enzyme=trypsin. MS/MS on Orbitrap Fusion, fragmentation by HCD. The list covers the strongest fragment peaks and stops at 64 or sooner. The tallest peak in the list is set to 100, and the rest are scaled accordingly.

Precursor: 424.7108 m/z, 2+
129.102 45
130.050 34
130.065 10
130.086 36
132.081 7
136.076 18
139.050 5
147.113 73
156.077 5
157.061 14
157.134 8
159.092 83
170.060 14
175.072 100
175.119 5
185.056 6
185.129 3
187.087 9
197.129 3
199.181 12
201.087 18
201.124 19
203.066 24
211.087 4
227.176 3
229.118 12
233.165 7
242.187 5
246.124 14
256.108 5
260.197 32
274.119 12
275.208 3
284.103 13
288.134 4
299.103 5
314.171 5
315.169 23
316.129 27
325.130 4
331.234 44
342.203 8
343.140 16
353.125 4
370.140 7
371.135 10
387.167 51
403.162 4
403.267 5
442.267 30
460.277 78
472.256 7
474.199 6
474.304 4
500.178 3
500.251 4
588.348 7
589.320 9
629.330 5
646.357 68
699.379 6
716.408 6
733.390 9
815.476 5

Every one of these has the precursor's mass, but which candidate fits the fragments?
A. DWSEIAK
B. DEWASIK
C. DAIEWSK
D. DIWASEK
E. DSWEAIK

Best fit: E

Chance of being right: 0.99
Peaks accounted for: {"a2": 175.07, "imm(W)": 159.09, "y4": 460.28, "y1": 147.11, "y5": 646.36, "int(WEA)": 387.17, "y1-H2O": 129.10, "y3": 331.23, "y1-NH3": 130.09, "y2": 260.20, "y4-H2O": 442.27, "int(WE)": 316.13, "b2": 203.07, "y5-NH3++": 315.17, "int(EA)": 201.09, "int(SW-CO)": 246.12, "int(SW)": 274.12, "b3-H2O": 371.14, "y6": 733.39, "int(AI-CO)": 157.13, "int(SWEA)": 474.20, "b2-H2O": 185.06, "int(EAI)": 314.17, "int(SW-H2O)": 256.11, "y2-H2O": 242.19, "y5-NH3": 629.33, "int(SWE)": 403.16, "int(WEAI)": 500.25, "int(WE-CO)": 288.13, "int(AI)": 185.13, "b4-H2O": 500.18}